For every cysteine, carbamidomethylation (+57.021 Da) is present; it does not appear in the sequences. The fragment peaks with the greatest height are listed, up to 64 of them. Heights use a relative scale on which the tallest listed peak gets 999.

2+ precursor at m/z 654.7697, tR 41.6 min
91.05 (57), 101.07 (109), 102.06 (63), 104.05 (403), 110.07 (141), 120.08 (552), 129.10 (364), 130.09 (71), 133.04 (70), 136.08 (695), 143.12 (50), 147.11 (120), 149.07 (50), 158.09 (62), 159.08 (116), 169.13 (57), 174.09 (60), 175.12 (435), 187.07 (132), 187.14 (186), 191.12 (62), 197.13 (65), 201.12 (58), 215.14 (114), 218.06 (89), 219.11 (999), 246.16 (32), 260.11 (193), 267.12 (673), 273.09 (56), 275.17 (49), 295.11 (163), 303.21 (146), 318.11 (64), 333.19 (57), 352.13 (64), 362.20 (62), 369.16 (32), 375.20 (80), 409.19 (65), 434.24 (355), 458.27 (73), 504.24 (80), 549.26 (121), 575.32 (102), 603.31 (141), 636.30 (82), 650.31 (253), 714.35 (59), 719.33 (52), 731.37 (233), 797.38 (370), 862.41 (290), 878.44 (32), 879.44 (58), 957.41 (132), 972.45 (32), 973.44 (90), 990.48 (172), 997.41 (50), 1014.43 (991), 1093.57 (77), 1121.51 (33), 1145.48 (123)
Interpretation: YMGCFTDTSAR (0.99)
Modifications: only the fixed ones; Monoisotopic mass: 1307.5275 Da; Cleavages seen: 10 of 10; Taxon: Dreissena polymorpha; Neutral mass: 1307.525 Da; Residues whose order the peaks leave open: none
Peak annotations: M immonium = 104.05; F immonium = 120.08; C(cam) immonium = 133.04; Y immonium = 136.08; y1-NH3 = 158.09; int SA = 159.08; y1 = 175.12; int GC = 218.06; y2 = 246.16; a2 = 267.12; b2 = 295.11; y3 = 333.19; b3 = 352.13; y4 = 434.24; y5 = 549.26; y6 = 650.31; y7 = 797.38; y8 = 957.41; y9 = 1014.43; y10 = 1145.48

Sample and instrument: The sample comes from Dreissena polymorpha. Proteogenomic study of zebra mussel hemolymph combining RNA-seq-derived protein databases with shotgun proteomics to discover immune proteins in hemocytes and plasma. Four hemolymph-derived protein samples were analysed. Protease for the digest: trypsin. The instrument in this experiment was Q Exactive.